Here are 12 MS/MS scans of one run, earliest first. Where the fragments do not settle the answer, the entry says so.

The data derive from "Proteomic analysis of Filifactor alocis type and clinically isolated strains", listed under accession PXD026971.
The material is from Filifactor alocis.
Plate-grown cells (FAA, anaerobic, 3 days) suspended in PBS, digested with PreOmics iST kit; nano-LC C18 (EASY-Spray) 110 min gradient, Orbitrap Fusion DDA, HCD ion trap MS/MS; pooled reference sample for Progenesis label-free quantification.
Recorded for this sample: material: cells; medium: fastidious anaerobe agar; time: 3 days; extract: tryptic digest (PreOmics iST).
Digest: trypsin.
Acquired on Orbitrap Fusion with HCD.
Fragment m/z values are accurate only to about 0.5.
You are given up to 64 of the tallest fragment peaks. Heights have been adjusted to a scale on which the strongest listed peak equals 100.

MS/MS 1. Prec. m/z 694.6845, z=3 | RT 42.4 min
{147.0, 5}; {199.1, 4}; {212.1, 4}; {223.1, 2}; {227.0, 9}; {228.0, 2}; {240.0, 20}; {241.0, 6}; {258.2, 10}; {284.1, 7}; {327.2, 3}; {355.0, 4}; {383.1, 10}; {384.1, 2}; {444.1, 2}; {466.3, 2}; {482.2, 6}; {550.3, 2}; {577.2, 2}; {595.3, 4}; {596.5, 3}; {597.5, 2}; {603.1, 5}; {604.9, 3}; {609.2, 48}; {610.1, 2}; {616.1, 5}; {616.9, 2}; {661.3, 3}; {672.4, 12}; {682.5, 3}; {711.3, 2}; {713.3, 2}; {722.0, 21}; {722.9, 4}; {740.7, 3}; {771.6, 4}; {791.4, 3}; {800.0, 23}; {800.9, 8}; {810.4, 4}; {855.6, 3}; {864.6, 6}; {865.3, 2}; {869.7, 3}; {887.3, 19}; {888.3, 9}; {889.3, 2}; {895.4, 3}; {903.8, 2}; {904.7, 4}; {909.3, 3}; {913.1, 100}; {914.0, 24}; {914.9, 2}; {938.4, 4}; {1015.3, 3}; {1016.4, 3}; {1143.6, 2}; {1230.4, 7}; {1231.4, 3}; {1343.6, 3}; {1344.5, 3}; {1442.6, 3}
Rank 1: EQPEGVVLSQKPEEGEQAK (firm)
Chemical formula: C88H144N24O34
Cleavages seen: 11 of 18
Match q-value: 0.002
Organism: Filifactor alocis
Observed mass: 2081.032 Da
Stretches of unproven order: E1-Q2, G5-V6, P12-E13, E14-A18
Peak annotations: 913.1 y17^2; 609.2 y17^3; 800.0 y15^2; 722.0 y13^2; 240.0 b2-H2O; 887.3 y8; 672.4 y12^2; 888.3 y8 iso1; 1230.4 y11; 864.6 y16^2; 147.0 y1; 355.0 b3; 1231.4 y11 iso1; 1343.6 y12; 1442.6 y13; 1344.5 y12 iso1; 661.3 y6; 1015.3 y9; 1143.6 y10; 903.8 y17-H2O^2; 444.1 y8^2

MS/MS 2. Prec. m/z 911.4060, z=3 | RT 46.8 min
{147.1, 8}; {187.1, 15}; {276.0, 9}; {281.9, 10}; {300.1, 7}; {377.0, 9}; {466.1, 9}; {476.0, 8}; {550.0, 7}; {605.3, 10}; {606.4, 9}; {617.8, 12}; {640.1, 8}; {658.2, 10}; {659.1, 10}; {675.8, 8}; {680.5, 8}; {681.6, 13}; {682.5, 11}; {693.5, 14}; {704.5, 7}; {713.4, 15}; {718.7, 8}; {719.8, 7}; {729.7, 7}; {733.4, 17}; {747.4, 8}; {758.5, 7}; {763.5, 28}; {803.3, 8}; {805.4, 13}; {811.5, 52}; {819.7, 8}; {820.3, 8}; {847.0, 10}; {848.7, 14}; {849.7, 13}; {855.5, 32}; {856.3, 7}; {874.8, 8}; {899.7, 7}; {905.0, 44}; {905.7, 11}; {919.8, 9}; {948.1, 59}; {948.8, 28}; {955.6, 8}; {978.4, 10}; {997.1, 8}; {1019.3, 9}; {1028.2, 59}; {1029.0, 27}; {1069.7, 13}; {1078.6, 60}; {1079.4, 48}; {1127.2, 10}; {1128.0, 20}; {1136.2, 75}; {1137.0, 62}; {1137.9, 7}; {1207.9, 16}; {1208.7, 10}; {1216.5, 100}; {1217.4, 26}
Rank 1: EGIC[Carbamidomethyl]DTC[Carbamidomethyl]GQALYQRDDDKEETVK with an M+2 precursor (firm)
Chemical formula: C110H176N32O45S2
Cleavages seen: 14 of 22
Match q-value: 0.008
Organism: Filifactor alocis
Observed mass: 2731.196 Da (M+2 peak)
Stretches of unproven order: E1-G2, D5-T6, Y12-Q13, R14-D17, E20-V22
Peak annotations: 1216.5 y20^2; 1136.2 y19^2; 1078.6 y9 or y18^2; 1028.2 y17^2; 948.1 y16^2; 905.0 prec-H2O^3; 855.5 y14^2; 763.5 y12^2; 1128.0 b19^2; 733.4 y6; 187.1 b2; 1069.7 y18-H2O^2; 617.8 y10^2; 1127.2 y19-H2O^2; 658.2 b6-H2O; 605.3 y5; 1019.3 y17-H2O^2; 919.8 y15^2; 147.1 y1; 820.3 y13^2; 675.8 b12-H2O^2; 300.1 b3

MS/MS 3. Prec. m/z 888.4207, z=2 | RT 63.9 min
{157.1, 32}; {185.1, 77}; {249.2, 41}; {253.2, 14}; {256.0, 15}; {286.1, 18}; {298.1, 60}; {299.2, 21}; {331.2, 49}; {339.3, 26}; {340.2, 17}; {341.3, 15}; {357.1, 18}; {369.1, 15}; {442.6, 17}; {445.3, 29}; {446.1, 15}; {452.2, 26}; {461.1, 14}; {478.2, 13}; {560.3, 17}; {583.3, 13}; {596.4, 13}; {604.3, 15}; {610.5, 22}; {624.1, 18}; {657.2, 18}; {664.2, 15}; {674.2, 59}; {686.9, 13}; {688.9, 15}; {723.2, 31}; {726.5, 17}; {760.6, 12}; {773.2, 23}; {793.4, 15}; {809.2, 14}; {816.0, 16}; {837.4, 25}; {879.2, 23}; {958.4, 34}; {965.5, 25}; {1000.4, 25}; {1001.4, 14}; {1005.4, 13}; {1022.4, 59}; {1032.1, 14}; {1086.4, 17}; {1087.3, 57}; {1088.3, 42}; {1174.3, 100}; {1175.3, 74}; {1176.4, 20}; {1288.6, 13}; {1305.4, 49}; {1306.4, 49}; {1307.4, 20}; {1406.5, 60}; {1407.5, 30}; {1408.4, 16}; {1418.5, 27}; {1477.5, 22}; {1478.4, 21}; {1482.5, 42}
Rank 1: IALATMSSNYYDNPSK with an M+1 precursor (firm)
Chemical formula: C77H119N19O27S
Cleavages seen: 11 of 15
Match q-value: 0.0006
Organism: Filifactor alocis
Observed mass: 1774.827 Da (M+1 peak)
Stretches of unproven order: I1-A2, N9-Y10, P14-K16
Peak annotations: 1174.3 y10; 185.1 b2; 1175.3 y10 iso1; 298.1 b3; 1406.5 y12; 1087.3 y9; 1305.4 y11; 1306.4 y11 iso1; 331.2 y3; 1088.3 y9 iso1; 157.1 a2; 723.2 y6; 1407.5 y12 iso1; 445.3 y4; 452.2 b5-H2O; 1000.4 y8; 1477.5 y13; 1478.4 y13 iso1; 560.3 y5; 369.1 b4; 1001.4 y8 iso1; 583.3 b6-H2O

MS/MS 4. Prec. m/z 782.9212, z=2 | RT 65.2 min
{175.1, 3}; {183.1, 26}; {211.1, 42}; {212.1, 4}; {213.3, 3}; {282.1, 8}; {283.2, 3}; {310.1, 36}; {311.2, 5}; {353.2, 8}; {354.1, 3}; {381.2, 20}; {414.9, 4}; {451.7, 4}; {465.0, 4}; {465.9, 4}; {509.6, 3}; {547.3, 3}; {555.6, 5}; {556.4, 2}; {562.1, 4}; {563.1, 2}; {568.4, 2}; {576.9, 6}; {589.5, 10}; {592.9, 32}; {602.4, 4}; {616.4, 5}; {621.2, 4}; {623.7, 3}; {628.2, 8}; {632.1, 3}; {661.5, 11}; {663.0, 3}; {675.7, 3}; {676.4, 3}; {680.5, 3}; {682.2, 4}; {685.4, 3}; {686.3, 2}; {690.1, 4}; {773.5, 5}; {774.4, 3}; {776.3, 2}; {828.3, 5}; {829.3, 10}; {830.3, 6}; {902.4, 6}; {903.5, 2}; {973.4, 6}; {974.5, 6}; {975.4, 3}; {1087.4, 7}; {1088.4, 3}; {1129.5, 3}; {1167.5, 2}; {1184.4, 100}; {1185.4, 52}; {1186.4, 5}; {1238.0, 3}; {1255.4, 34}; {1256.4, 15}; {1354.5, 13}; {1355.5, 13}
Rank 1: PLVAPNAENEELLR (firm)
Chemical formula: C68H113N19O23
Cleavages seen: 8 of 13
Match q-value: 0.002
Organism: Filifactor alocis
Observed mass: 1563.828 Da
Stretches of unproven order: P1-L2, N9-L13
Peak annotations: 1184.4 y10; 1185.4 y10 iso1; 211.1 b2; 310.1 b3; 1255.4 y11; 592.9 y10^2; 183.1 a2; 381.2 b4; 1256.4 y11 iso1; 1355.5 y12 iso1; 1354.5 y12; 353.2 a4; 628.2 y11^2; 282.1 a3; 1087.4 y9; 902.4 y7; 973.4 y8; 773.5 y6; 451.7 y7^2; 1088.4 y9 iso1; 175.1 y1; 903.5 y7 iso1; 1167.5 y10-NH3

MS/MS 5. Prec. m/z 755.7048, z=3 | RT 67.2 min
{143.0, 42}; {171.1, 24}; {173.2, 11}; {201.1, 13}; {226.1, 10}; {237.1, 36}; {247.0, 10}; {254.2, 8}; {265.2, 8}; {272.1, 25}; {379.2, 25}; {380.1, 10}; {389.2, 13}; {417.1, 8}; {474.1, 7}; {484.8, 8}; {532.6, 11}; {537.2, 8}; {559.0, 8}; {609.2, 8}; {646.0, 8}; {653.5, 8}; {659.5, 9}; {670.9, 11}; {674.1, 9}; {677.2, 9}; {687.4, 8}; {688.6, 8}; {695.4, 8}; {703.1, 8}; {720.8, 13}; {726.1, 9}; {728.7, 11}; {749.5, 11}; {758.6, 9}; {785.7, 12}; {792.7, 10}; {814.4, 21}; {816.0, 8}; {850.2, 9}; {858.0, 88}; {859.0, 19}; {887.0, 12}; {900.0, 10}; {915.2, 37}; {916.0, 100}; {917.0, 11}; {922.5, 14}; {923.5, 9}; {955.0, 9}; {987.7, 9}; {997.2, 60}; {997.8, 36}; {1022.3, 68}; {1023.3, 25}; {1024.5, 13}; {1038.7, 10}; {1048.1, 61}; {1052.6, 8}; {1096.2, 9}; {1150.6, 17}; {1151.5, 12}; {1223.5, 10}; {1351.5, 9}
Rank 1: GLTYDSGGYSIKPTNSMITMK with an M+1 precursor (firm)
Chemical formula: C98H158N24O33S2
Cleavages seen: 10 of 20
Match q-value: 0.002
Organism: Filifactor alocis
Observed mass: 2264.093 Da (M+1 peak)
Stretches of unproven order: G1-L2, G7-I11, P13-T14, N15-M17, T19-K21
Peak annotations: 858.0 y16^2; 1022.3 y9; 997.2 y18^2; 143.0 a2; 915.2 y17^2; 272.1 b3; 1023.3 y9 iso1; 379.2 y3; 171.1 b2; 814.4 y15^2; 1150.6 y10; 720.8 b14^2; 887.0 b17^2; 1151.5 y10 iso1; 749.5 prec-H2O^3; 254.2 b3-H2O; 609.2 a6; 417.1 b4-H2O; 474.1 y4-H2O

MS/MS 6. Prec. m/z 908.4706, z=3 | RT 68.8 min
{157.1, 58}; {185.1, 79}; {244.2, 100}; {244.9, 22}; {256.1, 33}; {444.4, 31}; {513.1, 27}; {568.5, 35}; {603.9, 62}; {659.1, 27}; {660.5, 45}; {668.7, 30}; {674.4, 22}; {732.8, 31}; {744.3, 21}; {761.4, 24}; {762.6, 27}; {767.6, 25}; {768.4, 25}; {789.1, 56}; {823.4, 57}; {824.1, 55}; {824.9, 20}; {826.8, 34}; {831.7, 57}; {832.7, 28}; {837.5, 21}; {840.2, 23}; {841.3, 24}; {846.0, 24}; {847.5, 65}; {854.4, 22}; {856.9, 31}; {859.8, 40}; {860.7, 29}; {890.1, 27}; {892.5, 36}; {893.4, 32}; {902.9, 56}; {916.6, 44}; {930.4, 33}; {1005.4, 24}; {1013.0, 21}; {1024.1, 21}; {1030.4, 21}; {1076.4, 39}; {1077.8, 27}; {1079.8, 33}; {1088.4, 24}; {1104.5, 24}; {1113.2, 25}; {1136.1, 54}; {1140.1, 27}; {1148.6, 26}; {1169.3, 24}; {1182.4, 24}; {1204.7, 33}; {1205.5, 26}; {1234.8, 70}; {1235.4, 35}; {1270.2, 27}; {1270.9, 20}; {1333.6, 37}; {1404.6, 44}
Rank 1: AIAPTLSKDN[Deamidated]GHIAEQAIMTTDTVPK (fair)
Observed mass: 2722.390 Da
Peak annotations: 244.2 y2; 185.1 b2; 1234.8 y23^2; 847.5 y24^3 or y16-H2O^2; 603.9 b12^2; 157.1 a2; 823.4 y23^3; 660.5 b13^2; 1404.6 y13; 916.6 b18^2; 859.8 b17^2 or b25^3; 1076.4 y10; 1333.6 y12; 892.5 y8; 256.1 b3; 1204.7 y11; 444.4 y4; 1270.2 y24^2; 761.4 y7; 744.3 y7-NH3

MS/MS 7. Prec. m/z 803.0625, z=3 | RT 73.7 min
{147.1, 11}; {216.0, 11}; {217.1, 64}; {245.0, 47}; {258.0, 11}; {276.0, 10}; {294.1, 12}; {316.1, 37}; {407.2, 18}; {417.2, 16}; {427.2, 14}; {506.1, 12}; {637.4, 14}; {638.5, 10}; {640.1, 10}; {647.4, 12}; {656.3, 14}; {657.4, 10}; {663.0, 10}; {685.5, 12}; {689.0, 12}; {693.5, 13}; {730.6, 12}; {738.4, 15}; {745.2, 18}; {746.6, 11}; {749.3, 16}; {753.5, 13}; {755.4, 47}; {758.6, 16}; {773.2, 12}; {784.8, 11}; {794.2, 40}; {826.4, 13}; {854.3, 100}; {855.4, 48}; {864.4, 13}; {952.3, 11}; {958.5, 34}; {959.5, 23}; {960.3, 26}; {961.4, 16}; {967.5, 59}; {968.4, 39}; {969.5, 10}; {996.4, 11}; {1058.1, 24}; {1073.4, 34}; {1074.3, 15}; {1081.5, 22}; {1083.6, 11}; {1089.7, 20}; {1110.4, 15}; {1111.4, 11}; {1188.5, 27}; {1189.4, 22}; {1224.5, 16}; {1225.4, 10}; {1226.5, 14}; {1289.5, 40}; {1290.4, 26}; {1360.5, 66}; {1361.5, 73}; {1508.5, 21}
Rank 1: DIVRGDVVINTNDMDDQVLM[Oxidation]K with an M+1 precursor (firm)
Chemical formula: C99H168N28O37S2
Cleavages seen: 14 of 20
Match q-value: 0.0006
Organism: Filifactor alocis
Observed mass: 2406.166 Da (M+1 peak)
Stretches of unproven order: D1-I2, V3-D6, D13-M14, D16-Q17
Peak annotations: 854.3 b8; 967.5 b9; 855.4 b8 iso1; 755.4 b7; 968.4 b9 iso1; 1081.5 b10; 1089.7 y19^2; 407.2 y3; 749.3 y6; 1224.5 y10; 738.4 b7-NH3; 1110.4 y9; 656.3 b6; 864.4 y7; 826.4 y14^2 or a8; 506.1 y4; 294.1 y2; 147.1 y1; 1111.4 y9 iso1; 1225.4 y10 iso1; 276.0 y2-H2O

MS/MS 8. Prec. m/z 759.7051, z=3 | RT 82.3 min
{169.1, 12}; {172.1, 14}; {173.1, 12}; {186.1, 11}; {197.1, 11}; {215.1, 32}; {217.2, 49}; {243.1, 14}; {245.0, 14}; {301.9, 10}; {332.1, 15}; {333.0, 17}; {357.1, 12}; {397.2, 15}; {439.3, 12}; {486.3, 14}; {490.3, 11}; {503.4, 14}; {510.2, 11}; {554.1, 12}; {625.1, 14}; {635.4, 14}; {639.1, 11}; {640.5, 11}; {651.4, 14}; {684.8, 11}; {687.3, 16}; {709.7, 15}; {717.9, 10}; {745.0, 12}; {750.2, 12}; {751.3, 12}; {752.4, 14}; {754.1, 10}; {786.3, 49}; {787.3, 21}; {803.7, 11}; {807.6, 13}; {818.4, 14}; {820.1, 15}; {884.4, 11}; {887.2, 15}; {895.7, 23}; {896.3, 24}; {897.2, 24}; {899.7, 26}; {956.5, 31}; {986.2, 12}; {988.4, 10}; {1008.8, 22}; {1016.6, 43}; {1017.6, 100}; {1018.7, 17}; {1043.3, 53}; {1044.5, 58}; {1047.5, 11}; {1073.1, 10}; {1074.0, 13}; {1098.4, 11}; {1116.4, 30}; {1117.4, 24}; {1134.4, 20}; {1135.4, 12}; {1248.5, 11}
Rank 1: ELNEPRYMTVSGIFEAYEK with an M+1 precursor (firm)
Chemical formula: C102H154N24O33S
Cleavages seen: 11 of 18
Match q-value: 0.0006
Organism: Filifactor alocis
Observed mass: 2276.093 Da (M+1 peak)
Stretches of unproven order: P5-T9, G12-I13, Y17-K19
Peak annotations: 1017.6 y17^2; 1043.3 y9; 786.3 y6; 215.1 a2; 956.5 y8; 1116.4 b9-H2O; 896.3 y15^2; 1117.4 b9-H2O iso1; 787.3 y6 iso1; 1134.4 b9; 486.3 b4; 243.1 b2; 1074.0 y18^2; 357.1 b3; 1135.4 b9 iso1; 439.3 y3; 510.2 y4; 639.1 y5

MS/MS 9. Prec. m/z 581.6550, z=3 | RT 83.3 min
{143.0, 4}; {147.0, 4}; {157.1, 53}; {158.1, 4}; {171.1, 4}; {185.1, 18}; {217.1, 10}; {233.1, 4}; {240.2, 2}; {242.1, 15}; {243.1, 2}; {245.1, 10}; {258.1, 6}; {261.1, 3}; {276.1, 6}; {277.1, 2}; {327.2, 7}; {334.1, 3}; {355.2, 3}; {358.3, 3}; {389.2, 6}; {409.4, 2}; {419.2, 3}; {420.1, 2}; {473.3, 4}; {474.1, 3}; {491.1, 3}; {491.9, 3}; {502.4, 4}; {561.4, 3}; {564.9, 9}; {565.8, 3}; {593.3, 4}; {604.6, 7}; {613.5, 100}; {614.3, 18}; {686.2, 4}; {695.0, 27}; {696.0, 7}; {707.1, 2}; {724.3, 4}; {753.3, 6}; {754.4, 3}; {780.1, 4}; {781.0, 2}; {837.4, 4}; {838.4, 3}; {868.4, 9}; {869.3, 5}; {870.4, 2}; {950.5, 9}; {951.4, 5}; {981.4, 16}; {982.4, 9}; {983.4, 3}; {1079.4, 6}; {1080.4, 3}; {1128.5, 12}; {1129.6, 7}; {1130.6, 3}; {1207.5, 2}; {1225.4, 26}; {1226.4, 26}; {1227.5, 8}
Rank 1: ALGLYPFIDNHLIEK (firm)
Chemical formula: C83H127N19O22
Cleavages seen: 12 of 14
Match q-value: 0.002
Organism: Filifactor alocis
Observed mass: 1741.943 Da
Stretches of unproven order: A1-L2, N10-H11
Peak annotations: 613.5 y10^2; 157.1 a2; 695.0 y11^2; 1225.4 y10; 185.1 b2; 981.4 y8; 242.1 b3; 1128.5 y9; 982.4 y8 iso1; 868.4 y7; 564.9 y9^2; 1129.6 y9 iso1; 327.2 a4; 753.3 y6; 276.1 y2; 258.1 y2-H2O; 389.2 y3; 869.3 y7 iso1; 502.4 y4; 147.0 y1; 355.2 b4; 754.4 y6 iso1; 491.1 y8^2; 1207.5 y10-H2O

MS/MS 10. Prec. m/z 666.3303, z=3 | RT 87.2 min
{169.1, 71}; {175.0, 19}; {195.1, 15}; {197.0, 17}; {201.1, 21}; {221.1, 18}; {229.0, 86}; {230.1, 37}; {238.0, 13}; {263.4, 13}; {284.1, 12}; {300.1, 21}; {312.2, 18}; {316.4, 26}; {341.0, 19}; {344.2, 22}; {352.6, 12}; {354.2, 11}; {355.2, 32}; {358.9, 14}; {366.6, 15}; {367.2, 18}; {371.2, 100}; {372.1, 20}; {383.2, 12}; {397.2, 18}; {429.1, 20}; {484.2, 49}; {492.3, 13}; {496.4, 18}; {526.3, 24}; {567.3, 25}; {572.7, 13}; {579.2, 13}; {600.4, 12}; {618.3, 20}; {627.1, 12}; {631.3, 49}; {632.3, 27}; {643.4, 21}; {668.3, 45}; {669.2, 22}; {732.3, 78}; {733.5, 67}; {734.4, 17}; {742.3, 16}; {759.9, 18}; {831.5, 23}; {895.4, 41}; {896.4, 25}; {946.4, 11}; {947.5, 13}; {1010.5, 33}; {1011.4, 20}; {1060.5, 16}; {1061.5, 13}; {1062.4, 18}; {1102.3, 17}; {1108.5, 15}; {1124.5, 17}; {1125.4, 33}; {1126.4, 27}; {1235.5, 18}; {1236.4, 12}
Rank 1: LDAPVFTQDN[Deamidated]YTM[Oxidation]LPVR (good)
Chemical formula: C89H137N21O29S
Cleavages seen: 12 of 16
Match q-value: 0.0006
Organism: Filifactor alocis
Observed mass: 1995.969 Da
Stretches of unproven order: L1-D2, V5-F6, T7-Q8, P15-V16
Peak annotations: 371.2 y3; 229.0 b2; 732.3 y6; 631.3 y5; 484.2 y4; 895.4 y7; 1010.5 y8; 1125.4 y9; 632.3 y5 iso1; 1126.4 y9 iso1; 896.4 y7 iso1; 201.1 a2; 643.4 b6; 300.1 b3; 1011.4 y8 iso1; 372.1 y3 iso1; 618.3 y10-H2O^2; 175.0 y1; 397.2 b4; 1235.5 y10-H2O; 1102.3 b10; 1108.5 y9-NH3; 1236.4 y10-H2O iso1; 354.2 y3-NH3

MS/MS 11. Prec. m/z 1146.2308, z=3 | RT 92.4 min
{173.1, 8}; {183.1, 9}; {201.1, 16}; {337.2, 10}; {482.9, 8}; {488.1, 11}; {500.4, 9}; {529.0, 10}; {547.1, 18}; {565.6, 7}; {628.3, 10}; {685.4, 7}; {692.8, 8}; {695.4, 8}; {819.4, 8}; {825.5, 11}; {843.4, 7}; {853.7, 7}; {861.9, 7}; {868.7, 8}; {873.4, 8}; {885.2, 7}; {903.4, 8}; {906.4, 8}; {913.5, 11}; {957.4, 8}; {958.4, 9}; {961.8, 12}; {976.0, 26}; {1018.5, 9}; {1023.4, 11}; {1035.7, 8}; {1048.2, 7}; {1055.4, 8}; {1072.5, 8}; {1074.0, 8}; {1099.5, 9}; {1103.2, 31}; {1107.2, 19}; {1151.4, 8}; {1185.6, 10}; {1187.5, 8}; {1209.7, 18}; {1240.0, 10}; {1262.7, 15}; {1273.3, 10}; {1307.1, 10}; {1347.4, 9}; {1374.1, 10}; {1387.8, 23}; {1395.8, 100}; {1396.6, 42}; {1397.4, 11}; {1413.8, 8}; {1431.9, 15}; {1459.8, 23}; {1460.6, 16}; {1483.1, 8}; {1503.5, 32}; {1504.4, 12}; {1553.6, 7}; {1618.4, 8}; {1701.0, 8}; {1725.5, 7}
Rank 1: VTETSGAPFEIVRQPVGGYANYGEYFDLEVK with an M+1 precursor (good)
Chemical formula: C157H231N37O50
Cleavages seen: 13 of 30
Organism: Filifactor alocis
Observed mass: 3435.671 Da (M+1 peak)
Stretches of unproven order: V1-T2, G6-A7, F9-V12, Q14-G17, G18-N21, G23-E24, Y25-D27, L28-K31
Peak annotations: 1395.8 y24^2; 1503.5 y27^2; 1103.2 y19^2; 1387.8 b13; 1459.8 y26^2; 201.1 b2; 1262.7 y10; 488.1 y4; 913.5 y7; 628.3 b7-H2O; 500.4 b5-H2O; 1099.5 y9; 183.1 b2-H2O; 1347.4 y23^2; 1618.4 y29^2; 873.4 b9-NH3; 903.4 y16-H2O^2; 173.1 a2; 1553.6 y28^2; 885.2 b17^2

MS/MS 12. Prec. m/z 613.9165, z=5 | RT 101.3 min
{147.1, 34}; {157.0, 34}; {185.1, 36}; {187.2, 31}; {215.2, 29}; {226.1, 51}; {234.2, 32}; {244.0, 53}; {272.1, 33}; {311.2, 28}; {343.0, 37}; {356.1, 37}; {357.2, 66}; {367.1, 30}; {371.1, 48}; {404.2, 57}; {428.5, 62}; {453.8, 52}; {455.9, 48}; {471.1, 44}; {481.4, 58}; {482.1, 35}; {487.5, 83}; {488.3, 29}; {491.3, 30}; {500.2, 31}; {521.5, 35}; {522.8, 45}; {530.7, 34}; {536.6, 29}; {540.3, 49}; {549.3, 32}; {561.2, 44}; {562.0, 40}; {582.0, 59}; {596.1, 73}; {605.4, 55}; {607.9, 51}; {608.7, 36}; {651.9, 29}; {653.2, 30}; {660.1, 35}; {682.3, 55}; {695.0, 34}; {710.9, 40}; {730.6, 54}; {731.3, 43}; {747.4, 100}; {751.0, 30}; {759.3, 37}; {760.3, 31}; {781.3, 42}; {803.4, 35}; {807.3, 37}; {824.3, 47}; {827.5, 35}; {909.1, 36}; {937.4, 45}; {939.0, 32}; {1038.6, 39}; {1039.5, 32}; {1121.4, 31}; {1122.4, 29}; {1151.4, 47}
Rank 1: none found
Observed mass: 3064.546 Da